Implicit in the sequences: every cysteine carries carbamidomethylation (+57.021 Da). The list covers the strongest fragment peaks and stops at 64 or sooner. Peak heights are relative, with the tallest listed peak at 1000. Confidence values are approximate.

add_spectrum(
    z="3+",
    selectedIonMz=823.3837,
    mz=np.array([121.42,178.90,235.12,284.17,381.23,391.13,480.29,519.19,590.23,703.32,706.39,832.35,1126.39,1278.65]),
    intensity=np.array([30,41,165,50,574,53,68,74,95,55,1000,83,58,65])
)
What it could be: {"M[+15.9949]ENQAIEAEASGSNNTVPEVPHK": 0.90}
PTMs: oxidation on M1
Error: +0.3 ppm
From protein: Brefeldin A-inhibited guanine nucleotide-exchange protein 1-like isoform X1 (LOC113498012, A0A7E5VZH9)
Residues the ladder does not order: M1-N3, A8-S11, G12-V17, P18-E19, H22-K23
Fragment annotation: int PH (235.12); y2 (284.17); y3 (381.23); b3 (391.13); y4 (480.29); b4 (519.19); b5 (590.23); b6 (703.32); y6 (706.39); b7 (832.35); y12 (1278.65)

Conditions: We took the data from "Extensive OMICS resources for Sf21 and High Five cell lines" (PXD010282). Species in the dataset: Spodoptera frugiperda and Trichoplusia ni. Proteolysis: trypsin. These are deconvoluted peaks, so an ion of higher charge, the precursor included, can appear at its 1+ m/z.